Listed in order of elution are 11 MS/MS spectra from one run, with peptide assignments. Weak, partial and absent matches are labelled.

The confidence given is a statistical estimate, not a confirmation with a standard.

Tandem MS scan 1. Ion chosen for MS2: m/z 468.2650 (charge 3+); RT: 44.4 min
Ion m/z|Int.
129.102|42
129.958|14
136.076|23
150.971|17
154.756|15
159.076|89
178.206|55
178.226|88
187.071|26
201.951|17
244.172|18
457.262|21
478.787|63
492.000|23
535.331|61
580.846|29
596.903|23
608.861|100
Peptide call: DAFLK[GG]RPISNK
Estimated confidence: 85%
Other contenders: n/a
Share of listed intensity explained: 53% | Organism: Homo sapiens
Peak assignments: y(1)-H2O at 129.102 | a(2) at 159.076 | b(2) at 187.071 | y(7) 2+ at 478.787 | y(8) 2+ at 535.331 | y(9) 2+ at 608.861

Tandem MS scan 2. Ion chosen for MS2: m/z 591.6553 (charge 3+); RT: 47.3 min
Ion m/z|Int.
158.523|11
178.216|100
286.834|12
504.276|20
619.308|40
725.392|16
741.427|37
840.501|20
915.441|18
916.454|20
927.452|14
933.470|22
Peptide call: K[GG]KAEAVVNTVDISER
Estimated confidence: 50%
Other contenders: KK[GG]AEAVVNTVDISER (prob. 35%)
Organism: Homo sapiens
Peak assignments, taking the likeliest candidate: y(4) at 504.276 | y(5) at 619.308 | b(6) at 741.427 | b(7) at 840.501 | y(8)-NH3 at 916.454 | y(8) at 933.470

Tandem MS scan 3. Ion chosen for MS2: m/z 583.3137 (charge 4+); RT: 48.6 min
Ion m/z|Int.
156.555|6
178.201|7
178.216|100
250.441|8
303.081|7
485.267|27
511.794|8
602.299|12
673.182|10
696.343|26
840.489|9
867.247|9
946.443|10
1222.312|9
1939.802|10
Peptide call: AAQK[GG]TLLVSTSAVDNNEAQKK
Estimated confidence: 60%
Other contenders: n/a
Peak assignments: y(11) 2+ at 602.299 | y(13) 2+ at 696.343 | b(7) at 840.489 | y(8) at 946.443

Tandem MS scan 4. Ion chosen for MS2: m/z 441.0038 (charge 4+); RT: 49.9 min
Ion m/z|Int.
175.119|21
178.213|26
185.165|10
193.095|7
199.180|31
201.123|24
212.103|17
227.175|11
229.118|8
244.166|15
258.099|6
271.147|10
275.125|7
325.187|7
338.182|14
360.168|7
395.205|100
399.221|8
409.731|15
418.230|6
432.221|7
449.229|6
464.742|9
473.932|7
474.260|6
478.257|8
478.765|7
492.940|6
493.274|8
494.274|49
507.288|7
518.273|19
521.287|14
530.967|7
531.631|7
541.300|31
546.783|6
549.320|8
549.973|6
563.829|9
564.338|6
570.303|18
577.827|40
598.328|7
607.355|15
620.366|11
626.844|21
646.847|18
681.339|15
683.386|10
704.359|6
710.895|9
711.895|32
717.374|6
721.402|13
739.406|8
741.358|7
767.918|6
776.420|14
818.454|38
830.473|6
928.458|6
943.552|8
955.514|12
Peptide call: ILK[GG]SLHHPNIVGYR
Estimated confidence: 99%
Other contenders: n/a
Share of listed intensity explained: 51% | Organism: Homo sapiens
Peak assignments: y(1) at 175.119 | a(2) at 199.180 | int. SL at 201.123 | int. PN at 212.103 | b(2) at 227.175 | int. HH at 275.125 | int. PNI at 325.187 | y(2) at 338.182 | y(3) at 395.205 | y(7) 2+ at 409.731 | y(8) 2+ at 478.257 | y(4) at 494.274 | y(9) 2+ at 546.783 | y(13) 3+ at 549.973 | b(9) 2+ at 577.827 | y(5) at 607.355 | y(11) 2+ at 646.847 | y(6) at 721.402 | y(12) 2+ at 767.918 | y(7) at 818.454 | b(7) at 943.552 | y(8) at 955.514

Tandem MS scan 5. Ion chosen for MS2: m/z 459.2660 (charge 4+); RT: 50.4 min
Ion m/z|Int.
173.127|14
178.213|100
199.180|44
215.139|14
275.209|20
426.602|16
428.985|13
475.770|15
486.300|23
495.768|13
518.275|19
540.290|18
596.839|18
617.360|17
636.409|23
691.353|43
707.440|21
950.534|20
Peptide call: KGK[GG]LTLEDQATFIKK
Estimated confidence: 45%
Other contenders: K[GG]GKLTLEDQATFIKK (prob. 45%)
Organism: Homo sapiens
Peak assignments, taking the likeliest candidate: y(2) at 275.209 | y(8) 2+ at 475.770 | y(9) 2+ at 540.290 | y(10) 2+ at 596.839 | y(5) at 636.409 | y(6) at 707.440 | y(8) at 950.534

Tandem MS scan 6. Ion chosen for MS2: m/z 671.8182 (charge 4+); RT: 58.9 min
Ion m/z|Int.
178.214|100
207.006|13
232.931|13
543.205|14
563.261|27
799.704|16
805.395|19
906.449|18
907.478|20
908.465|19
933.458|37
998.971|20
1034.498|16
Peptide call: GVMGGQSAGPQHTEAETIQK[GG]LC[Carbamidomethyl]DR
Estimated confidence: 90%
Other contenders: n/a
Share of listed intensity explained: 41% | Organism: Homo sapiens
Peak assignments: y(4) at 563.261 | y(21) 3+ at 799.704 | y(5) at 805.395 | y(6) at 933.458 | y(16) 2+ at 998.971 | y(17) 2+ at 1034.498

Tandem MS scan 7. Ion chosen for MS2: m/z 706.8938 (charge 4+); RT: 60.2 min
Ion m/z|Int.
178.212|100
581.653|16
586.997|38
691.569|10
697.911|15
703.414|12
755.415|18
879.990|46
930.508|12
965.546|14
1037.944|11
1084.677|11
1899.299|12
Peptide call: LKEQGQAPITPQQGQALAK[GG]QIHAVR
Estimated confidence: 60%
Other contenders: n/a
Peak assignments: y(15) 3+ at 586.997 | y(12) 2+ at 703.414 | b(7) at 755.415 | y(15) 2+ at 879.990 | b(18) 2+ at 930.508 | b(9) at 965.546

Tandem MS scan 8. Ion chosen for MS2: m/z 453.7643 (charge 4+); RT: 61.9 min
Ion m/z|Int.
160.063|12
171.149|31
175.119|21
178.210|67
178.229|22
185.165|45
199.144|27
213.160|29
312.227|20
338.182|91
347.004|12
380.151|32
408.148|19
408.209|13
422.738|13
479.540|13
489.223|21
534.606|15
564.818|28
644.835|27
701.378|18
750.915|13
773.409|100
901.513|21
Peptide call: LVVVLC[Carbamidomethyl]NLKPQK[GG]MR
Estimated confidence: 99%
Other contenders: n/a
Share of listed intensity explained: 53% | Organism: Homo sapiens
Peak assignments: int. VV-CO at 171.149 | y(1) at 175.119 | a(2) at 185.165 | int. VV at 199.144 | b(2) at 213.160 | b(3) at 312.227 | y(8) 2+ at 564.818 | y(9) 2+ at 644.835 | y(10) 2+ at 701.378 | y(11) 2+ at 750.915 | y(5) at 773.409 | y(6) at 901.513

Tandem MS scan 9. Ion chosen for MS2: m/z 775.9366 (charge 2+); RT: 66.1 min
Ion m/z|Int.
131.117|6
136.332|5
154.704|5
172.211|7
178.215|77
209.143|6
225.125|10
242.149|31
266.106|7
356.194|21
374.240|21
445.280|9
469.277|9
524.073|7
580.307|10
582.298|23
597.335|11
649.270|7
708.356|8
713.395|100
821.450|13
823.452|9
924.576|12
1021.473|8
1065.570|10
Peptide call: LQNLQLQPGNAK[GG]L
Estimated confidence: 99%
Other contenders: n/a
Share of listed intensity explained: 62% | Organism: Homo sapiens
Peak assignments: b(2)-NH3 at 225.125 | b(2) at 242.149 | b(3) at 356.194 | y(2) at 374.240 | y(3) at 445.280 | b(4) at 469.277 | b(5)-NH3 at 580.307 | int. PGNAK[GG] at 582.298 | b(5) at 597.335 | y(6) at 713.395 | b(7)-NH3 at 821.450 | y(9)-NH3 at 1065.570

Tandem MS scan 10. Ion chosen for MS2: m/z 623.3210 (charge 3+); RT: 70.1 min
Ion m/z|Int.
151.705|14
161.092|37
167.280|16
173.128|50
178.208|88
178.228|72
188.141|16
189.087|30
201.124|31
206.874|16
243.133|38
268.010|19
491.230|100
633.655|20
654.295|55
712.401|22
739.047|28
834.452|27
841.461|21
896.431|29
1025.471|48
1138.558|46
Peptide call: TSLEVSLLEK[GG]YPC[Carbamidomethyl]SK
Estimated confidence: 90%
Other contenders: n/a
Share of listed intensity explained: 56% | Organism: Homo sapiens
Peak assignments: a(2) at 161.092 | int. SL-CO at 173.128 | b(2) at 189.087 | int. SL at 201.124 | int. LE at 243.133 | y(4) at 491.230 | y(5) at 654.295 | y(6) at 896.431 | y(7) at 1025.471 | y(8) at 1138.558

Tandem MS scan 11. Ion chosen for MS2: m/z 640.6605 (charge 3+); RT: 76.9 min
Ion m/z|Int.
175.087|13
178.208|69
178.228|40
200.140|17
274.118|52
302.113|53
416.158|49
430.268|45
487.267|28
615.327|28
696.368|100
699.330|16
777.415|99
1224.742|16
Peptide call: DWNIPFK[GG]QPSYPSVK
Estimated confidence: 90%
Other contenders: n/a
Share of listed intensity explained: 73% | Organism: Homo sapiens
Peak assignments: a(2) at 274.118 | b(2) at 302.113 | b(3) at 416.158 | y(4) at 430.268 | int. PFK[GG] at 487.267 | int. PFK[GG]Q at 615.327 | y(11) 2+ at 696.368 | y(7) at 777.415

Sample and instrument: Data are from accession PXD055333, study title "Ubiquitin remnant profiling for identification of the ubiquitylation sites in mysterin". The sample analysed here came from Homo sapiens. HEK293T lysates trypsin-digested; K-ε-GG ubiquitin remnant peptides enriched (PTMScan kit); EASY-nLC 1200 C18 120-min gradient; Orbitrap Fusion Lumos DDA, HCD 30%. Sample details: strain: HEK293T; material: cells; extract: K-ε-GG ubiquitin remnant peptide enrichment. For digestion, trypsin was used. Data were collected with HCD fragmentation on Orbitrap Fusion Lumos.